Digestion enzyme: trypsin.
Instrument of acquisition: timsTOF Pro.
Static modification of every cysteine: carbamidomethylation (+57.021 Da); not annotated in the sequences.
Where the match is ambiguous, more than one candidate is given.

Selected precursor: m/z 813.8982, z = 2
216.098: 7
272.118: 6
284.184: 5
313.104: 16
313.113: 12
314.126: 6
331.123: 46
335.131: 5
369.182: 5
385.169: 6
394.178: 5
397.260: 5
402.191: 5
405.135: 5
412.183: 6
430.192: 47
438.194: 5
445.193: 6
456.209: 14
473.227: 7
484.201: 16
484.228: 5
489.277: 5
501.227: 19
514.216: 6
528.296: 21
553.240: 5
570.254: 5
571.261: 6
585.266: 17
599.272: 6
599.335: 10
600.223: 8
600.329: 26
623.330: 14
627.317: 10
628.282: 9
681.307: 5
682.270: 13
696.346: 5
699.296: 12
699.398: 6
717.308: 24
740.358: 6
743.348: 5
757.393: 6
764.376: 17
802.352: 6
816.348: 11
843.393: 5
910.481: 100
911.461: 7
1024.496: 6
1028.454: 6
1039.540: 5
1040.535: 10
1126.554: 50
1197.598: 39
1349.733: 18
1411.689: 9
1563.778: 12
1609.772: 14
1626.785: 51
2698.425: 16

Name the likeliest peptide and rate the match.
1) NTDVASEPDVAMLHK (99%)

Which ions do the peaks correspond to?
b2 = 216.098, b3-H2O = 313.113, b3 = 331.123, y3 = 397.260, b4-H2O = 412.183, b4 = 430.192, b5-NH3 = 484.201, b5 = 501.227, y4 = 528.296, b6-H2O = 570.254, y5 = 599.335, int. PDVAML = 627.317, b7-H2O = 699.296, b7 = 717.308, y8 = 910.481, b10 = 1028.454, y9 = 1039.540, y10 = 1126.554, y11 = 1197.598, y13 = 1411.689, precursor = 1626.785

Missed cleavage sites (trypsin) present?
Count: 0.

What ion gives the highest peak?
The peak at m/z 910.481 is the ion y8, which here means the last 8 residues (PDVAMLHK), charge 1+.